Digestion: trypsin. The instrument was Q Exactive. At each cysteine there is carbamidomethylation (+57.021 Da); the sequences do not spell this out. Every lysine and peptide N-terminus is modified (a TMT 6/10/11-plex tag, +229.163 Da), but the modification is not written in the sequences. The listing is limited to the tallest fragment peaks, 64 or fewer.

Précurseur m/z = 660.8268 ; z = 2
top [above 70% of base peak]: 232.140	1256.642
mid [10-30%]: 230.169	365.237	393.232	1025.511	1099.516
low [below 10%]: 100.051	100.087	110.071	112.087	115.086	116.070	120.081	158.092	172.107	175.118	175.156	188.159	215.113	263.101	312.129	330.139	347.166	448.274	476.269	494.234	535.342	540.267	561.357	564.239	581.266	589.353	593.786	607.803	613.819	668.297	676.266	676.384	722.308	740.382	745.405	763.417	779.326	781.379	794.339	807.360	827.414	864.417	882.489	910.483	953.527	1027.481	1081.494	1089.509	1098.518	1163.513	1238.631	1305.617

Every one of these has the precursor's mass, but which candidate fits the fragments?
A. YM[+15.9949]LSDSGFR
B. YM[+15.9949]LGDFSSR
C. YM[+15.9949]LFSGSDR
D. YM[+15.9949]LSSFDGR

D fits best.

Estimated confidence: firm, 99%
Ion assignments: y_2 (232.14); a_1 (365.24); b_7-CH4SO (1025.51); cleaved tag (230.17); b_1 (393.23); y_1 (175.12); immonium F (120.08); y_1-NH3 (158.09); y_8-CH4SO (864.42); y_2-NH3 (215.11); b_2-CH4SO (476.27); b_5-CH4SO (763.42); b_3-CH4SO (589.35); b_4-CH4SO (676.38); immonium R-NH3 (112.09); y_7 (781.38); y_6 (668.30); b_7 (1089.51); y_5 (581.27); y_3-NH3 (330.14); b_2 (540.27); b_6-CH4SO (910.48); b_5 (827.41); b_4 (740.38); y_4 (494.23); y_3 (347.17); y_5-NH3 (564.24)